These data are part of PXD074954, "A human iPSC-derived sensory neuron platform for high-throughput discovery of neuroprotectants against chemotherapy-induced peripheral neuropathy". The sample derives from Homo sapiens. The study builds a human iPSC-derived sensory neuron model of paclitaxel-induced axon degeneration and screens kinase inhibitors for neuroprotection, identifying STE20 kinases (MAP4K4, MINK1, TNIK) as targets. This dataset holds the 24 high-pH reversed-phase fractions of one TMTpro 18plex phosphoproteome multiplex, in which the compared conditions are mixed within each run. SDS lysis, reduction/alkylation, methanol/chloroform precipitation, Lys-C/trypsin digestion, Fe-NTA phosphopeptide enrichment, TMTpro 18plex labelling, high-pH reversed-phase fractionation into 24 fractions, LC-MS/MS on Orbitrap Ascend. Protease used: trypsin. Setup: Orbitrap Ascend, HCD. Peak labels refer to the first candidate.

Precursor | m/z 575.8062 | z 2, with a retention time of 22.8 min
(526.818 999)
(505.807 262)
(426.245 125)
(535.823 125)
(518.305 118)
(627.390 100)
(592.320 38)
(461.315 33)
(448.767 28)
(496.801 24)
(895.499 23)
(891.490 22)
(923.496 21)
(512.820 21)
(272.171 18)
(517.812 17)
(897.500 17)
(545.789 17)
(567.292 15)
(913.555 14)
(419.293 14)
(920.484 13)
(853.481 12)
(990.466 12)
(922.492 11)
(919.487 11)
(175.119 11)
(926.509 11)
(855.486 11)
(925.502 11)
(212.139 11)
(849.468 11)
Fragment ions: 175.119 is y1 | 272.171 is y2 | 426.245 is y4 | 461.315 is b1 | 592.320 is y6-H3PO4 | 627.390 is b3-H3PO4 | 526.818 is precursor-H3PO4 2+ | 567.292 is precursor-NH3 2+
Top candidate: [+304.2071]-RPS[+79.9663]PGPR
Certainty: 99%
Also possible: none
Mods: a TMTpro tag on the N-terminus and phosphorylation on S3 | Molecular formula: C40[13C]7H81N14[15N]2O15P | Theoretical neutral mass: 1149.5980 Da | Error: -0.2 ppm | Share of listed intensity explained: 62% | Bonds covered: 4 of 6 | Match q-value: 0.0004 | Residues the ladder does not order: P2-S3, P4-G5